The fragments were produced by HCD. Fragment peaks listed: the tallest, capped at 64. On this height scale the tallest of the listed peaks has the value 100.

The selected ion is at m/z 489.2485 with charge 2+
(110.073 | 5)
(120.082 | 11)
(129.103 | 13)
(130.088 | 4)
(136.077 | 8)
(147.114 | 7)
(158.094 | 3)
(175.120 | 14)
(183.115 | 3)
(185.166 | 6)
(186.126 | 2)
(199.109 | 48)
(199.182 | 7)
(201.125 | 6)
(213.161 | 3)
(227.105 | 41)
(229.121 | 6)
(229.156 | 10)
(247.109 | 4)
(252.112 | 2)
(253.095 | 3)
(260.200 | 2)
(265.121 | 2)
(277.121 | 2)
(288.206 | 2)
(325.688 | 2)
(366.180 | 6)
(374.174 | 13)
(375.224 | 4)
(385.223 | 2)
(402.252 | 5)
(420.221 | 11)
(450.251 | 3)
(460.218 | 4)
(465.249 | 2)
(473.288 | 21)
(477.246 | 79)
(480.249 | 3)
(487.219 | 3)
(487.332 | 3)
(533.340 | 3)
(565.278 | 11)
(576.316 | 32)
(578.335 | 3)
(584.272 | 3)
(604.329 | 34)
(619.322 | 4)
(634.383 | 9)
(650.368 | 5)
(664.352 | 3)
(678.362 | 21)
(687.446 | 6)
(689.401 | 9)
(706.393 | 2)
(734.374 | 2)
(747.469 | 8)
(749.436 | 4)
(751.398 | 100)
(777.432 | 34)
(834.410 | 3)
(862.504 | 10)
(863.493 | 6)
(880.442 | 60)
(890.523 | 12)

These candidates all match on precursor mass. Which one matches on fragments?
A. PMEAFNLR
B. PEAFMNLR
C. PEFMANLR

It's C: PEFMANLR.

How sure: 0.99
Assignments:
120.082	Imm-F
158.094	y1-NH3
175.120	y1
199.109	a2
227.105	b2
277.121	int EF
288.206	y2
374.174	b3
385.223	y3-NH3
402.252	y3
473.288	y4
480.249	precursor-H2O++
604.329	y5
734.374	y6-NH3
751.398	y6
880.442	y7